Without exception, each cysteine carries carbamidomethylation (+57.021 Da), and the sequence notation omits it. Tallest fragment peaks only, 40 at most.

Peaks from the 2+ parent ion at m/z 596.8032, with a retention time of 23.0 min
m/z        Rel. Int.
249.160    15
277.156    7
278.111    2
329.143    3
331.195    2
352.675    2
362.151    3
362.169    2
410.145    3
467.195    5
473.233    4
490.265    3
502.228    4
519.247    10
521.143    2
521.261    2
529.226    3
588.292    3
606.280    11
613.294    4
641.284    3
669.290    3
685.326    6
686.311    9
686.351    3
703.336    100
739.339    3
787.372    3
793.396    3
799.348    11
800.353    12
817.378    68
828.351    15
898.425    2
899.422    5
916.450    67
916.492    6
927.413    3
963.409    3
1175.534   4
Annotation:
- y4, 519.247
- y5, 606.280
- y6, 703.336
- y7, 817.378
- y8, 916.450
- b2, 277.156
- b4, 490.265
- y4-NH3, 502.228
- y6-H2O, 685.326
- y6-NH3, 686.311
- y7-NH3, 800.353
- y8-H2O, 898.425
- y8-NH3, 899.422
- b4-NH3, 473.233
- a2, 249.160
- prec-NH3^2, 588.292
- internal PSQSE, 529.226
Sequence: YIVNPSQSER
Reliability: 0.99
Alternatives: none in contention
PTMs: none; Calculated monoisotopic mass: 1191.5884 Da; Cleavages seen: 5 of 9; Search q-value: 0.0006; Source protein: Complement C3-like (LOC116042833, A0A8C9X3F2); Protein positions: 1425-1434; Measured neutral mass: 1191.592 Da; Order taken from the database: Y1-I2, Q7-R10

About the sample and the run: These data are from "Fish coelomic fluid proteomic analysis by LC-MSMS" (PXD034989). Protease: trypsin. The spectra were recorded on timsTOF Pro.